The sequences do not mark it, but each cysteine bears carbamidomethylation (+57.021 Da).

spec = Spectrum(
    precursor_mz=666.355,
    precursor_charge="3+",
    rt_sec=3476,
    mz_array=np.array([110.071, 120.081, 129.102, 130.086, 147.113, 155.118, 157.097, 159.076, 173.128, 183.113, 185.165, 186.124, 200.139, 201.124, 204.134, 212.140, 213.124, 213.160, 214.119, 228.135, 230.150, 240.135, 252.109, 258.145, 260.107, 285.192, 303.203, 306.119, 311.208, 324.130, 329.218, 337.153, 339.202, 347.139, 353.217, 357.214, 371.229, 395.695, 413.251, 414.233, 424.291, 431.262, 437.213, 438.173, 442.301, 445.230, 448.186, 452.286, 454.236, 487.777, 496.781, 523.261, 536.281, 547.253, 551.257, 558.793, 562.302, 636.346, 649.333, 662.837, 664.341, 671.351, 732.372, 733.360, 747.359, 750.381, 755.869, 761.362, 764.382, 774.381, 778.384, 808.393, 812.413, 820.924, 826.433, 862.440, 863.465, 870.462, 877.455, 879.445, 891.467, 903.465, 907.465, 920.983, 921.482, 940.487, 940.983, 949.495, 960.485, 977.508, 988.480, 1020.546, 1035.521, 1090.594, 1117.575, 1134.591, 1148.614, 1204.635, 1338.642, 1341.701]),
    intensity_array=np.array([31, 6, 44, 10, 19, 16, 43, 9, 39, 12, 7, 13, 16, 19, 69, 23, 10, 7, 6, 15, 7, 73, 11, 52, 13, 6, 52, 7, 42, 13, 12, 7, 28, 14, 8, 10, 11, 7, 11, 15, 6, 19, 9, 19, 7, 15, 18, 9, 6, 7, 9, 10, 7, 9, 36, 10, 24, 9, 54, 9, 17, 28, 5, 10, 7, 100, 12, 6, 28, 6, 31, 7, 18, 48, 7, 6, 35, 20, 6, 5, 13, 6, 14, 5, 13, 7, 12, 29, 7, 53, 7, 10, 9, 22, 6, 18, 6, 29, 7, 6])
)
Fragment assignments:
110.071,imm. H
129.102,a2
130.086,y1-NH3
147.113,y1
157.097,b2
159.076,int(GT)
173.128,int(TV-CO)
183.113,int(TV-H2O)
185.165,int(VL-CO)
186.124,y2-H2O
200.139,int(NI-CO)
201.124,int(TV)
204.134,y2
213.160,int(VL)
228.135,int(NI)
230.150,a3
240.135,b3-H2O
252.109,int(HN)
258.145,b3
260.107,int(MQ)
285.192,y3-H2O
303.203,y3
306.119,int(GEH-H2O)
324.130,int(GEH)
329.218,a4
339.202,b4-H2O
347.139,int(SMQ)
357.214,b4
371.229,int(GTVL)
413.251,y4-H2O
414.233,y4-NH3
431.262,y4
437.213,int(LGEH)
438.173,int(GEHN)
445.230,b9-H2O^2
448.186,int(TSMQ)
452.286,b5-H2O
454.236,b9^2
558.793,b11-H2O^2
562.302,y5
649.333,y6
662.837,y12-NH3^2
671.351,y12^2
732.372,y7-H2O
733.360,y7-NH3
750.381,y7
755.869,y14-NH3^2
764.382,y14^2
812.413,y15-NH3^2
820.924,y15^2
863.465,y8
870.462,y16^2
907.465,b9
920.983,y17^2
940.487,y18-H2O^2
940.983,y18-NH3^2
949.495,y18^2
960.485,y9-NH3
977.508,y9
1020.546,b10
1090.594,y10
1134.591,b11
1204.635,y11
1341.701,y12
Interpretation: VGTVLGEHNINITSMQVGK
Est. probability: 0.99
Mods: none; Molecular formula: C85H145N25O28S; Matched intensity: 78%; Bonds covered: 17 of 18; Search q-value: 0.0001; From protein: D-3-phosphoglycerate dehydrogenase (GQ588_05740, A0A857DFX1); Location: 468-486; Organism: Dehalobacter restrictus; Observed mass: 1996.043 Da

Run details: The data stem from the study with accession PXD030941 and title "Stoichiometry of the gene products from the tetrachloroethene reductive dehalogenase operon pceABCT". Organism(s): Dehalobacter restrictus. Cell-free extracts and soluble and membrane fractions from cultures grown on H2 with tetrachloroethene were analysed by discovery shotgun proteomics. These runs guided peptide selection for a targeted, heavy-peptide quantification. The protein sample was treated with trypsin for digestion. Acquired on Orbitrap Exploris 480 with HCD.